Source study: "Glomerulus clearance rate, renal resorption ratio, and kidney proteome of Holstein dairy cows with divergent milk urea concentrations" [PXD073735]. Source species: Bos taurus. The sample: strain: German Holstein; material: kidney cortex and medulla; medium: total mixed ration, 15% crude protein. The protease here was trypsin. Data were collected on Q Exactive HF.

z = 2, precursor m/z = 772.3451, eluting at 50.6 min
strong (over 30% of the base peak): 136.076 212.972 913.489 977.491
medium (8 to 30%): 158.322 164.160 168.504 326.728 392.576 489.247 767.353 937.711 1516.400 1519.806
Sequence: SSDGGYPLNMM[Oxidation]VTR
ID confidence: 35%
Competing matches: SSDGGYPLNM[Oxidation]MVTR (confidence 25%)
The site of the modification is ambiguous.
Measured neutral mass: 1542.676 Da
Peak identities for the leading candidate: y6 (767.353), y8 (977.491), y8++ (489.247), y8-CH4SO (913.489), imm. Y (136.076)